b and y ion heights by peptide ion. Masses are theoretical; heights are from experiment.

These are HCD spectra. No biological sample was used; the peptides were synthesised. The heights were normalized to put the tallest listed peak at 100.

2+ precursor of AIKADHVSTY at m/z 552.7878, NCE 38
182.081	86	y1
185.128	26	b2
283.129	59	y2
313.223	1	b3
318.677	47	b6++
368.211	10	b7++
370.161	5	y3
384.261	11	b4
411.727	13	b8++
460.727	9	y8++
499.287	13	b5
606.288	15	y5
636.346	100	b6
735.415	26	b7
792.352	20	y7
822.447	8	b8
920.447	47	y8
923.495	2	b9
1033.531	2	y9

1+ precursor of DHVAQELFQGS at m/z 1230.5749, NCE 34
253.093	97	b2
291.130	3	y3
352.162	100	b3
423.199	52	b4
438.198	3	y4
551.257	38	b5
680.300	86	b6
793.384	49	b7
940.452	20	b8
1068.511	9	b9
1125.532	3	b10

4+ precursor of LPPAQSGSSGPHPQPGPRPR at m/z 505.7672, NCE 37
175.119	9	y1
211.144	16	b2
340.204	19	y6++
452.759	86	y8++
505.259	41	y15+++
521.289	11	y9++
547.945	7	y16+++
569.815	11	y10++
571.624	14	y17+++
598.326	26	y11++
603.975	11	y18+++
636.326	9	y19+++
641.842	11	y12++
679.400	20	y6
685.358	16	y13++
713.869	35	y14++
748.368	14	b16++
757.385	100	y15++
821.414	54	y16++
856.932	73	y17++
904.511	14	y8

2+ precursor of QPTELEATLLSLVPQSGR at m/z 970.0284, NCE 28
175.119	1	y1
226.119	1	b2
232.140	2	y2
319.172	2	y3
327.166	1	b3
447.231	1	y4
456.209	2	b4
544.284	100	y5
569.293	4	b5
643.352	23	y6
698.336	4	b6
756.436	11	y7
769.373	4	b7
843.468	37	y8
870.420	3	b8
956.552	31	y9
983.504	4	b9
1069.636	13	y10
1096.589	4	b10
1170.684	16	y11
1183.620	2	b11
1241.721	17	y12
1370.764	11	y13
1395.773	3	b13
1483.848	3	y14

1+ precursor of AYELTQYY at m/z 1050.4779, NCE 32
182.081	28	y1
235.108	82	b2
345.145	22	y2
364.150	100	b3
477.234	16	b4
578.282	13	b5
706.341	9	b6

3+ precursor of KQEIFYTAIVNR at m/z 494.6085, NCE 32
175.119	16	y1
251.161	6	y4++
257.161	4	b2
289.162	18	y2
337.203	2	y6++
386.203	6	b3
388.230	100	y3
455.737	4	b7++
499.287	25	b4
501.314	96	y4
572.352	85	y5
646.356	53	b5
673.399	49	y6
809.419	18	b6
836.462	9	y7
910.467	5	b7
981.504	7	b8

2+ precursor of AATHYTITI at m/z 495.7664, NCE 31
132.102	75	y1
143.081	5	b2
233.150	100	y2
323.153	4	b6++
381.188	19	b4
430.219	15	b8++
544.251	30	b5
645.299	57	b6
758.383	40	b7
859.431	15	b8

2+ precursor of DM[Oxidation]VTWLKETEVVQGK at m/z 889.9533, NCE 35
147.113	31	y1
204.134	66	y2
263.070	100	b2
332.193	43	y3
362.138	28	b3
431.261	33	y4
463.186	27	b4
530.330	16	y5
625.292	5	b10++
649.265	6	b5
659.372	8	y6
709.388	7	y12++
760.420	14	y7
762.349	8	b6
1017.557	33	y9
1019.487	6	b8
1130.642	21	y10
1249.577	7	b10
1316.721	7	y11
1417.769	8	y12

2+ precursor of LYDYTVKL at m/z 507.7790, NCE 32
132.102	7	y1
260.197	100	y2
277.155	24	b2
359.265	19	y3
392.182	22	b3
460.313	22	y4
623.376	34	y5
738.403	97	y6
883.456	11	b7
901.467	70	y7

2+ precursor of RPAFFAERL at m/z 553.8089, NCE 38
132.102	11	y1
254.161	5	b2
288.203	34	y2
310.171	2	b5++
325.198	5	b3
345.690	3	b6++
410.211	2	b7++
417.246	5	y3
472.267	26	b4
475.758	8	y8++
488.262	58	b8++
619.335	42	b5
635.351	19	y5
690.372	47	b6
782.420	32	y6
819.415	68	b7
853.457	37	y7
950.509	100	y8